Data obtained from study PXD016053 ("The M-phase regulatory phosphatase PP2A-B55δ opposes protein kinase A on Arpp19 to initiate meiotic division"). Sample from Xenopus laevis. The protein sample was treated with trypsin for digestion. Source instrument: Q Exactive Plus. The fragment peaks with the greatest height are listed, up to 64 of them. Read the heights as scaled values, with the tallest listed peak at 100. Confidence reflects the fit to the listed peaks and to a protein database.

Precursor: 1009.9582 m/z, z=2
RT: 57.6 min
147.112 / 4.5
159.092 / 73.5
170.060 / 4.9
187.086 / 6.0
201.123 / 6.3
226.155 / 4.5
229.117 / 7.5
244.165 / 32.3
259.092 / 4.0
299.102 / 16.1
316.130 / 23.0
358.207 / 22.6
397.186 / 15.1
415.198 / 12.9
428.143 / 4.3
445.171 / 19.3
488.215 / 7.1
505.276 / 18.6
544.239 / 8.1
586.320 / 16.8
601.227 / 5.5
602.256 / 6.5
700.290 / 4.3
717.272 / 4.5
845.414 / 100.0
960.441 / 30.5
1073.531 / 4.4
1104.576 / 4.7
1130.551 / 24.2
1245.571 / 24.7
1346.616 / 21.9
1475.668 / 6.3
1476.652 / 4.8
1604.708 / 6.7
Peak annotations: 147.112 (y1); 159.092 (immonium W); 201.123 (a2); 226.155 (y2-H2O); 229.117 (b2); 244.165 (y2); 259.092 (int. EE); 316.130 (int. WE); 358.207 (y3); 397.186 (b3-H2O); 415.198 (b3); 445.171 (int. WEE); 488.215 (int. PNEF); 505.276 (y4); 544.239 (b4); 602.256 (int. PNEFN); 845.414 (y7); 960.441 (y8); 1073.531 (y9); 1130.551 (y10); 1245.571 (y11); 1346.616 (y12); 1475.668 (y13); 1604.708 (y14)
Best hit: EVWEETDGLDPNEFNPK, probability 90%
Mods: none
Elemental formula: C89H127N21O33
Calculated mass: 2017.8905 Da
Precursor error: +5.6 ppm
Bond coverage: 13 of 16
Residues whose order the peaks leave open: E1-V2, P11-E13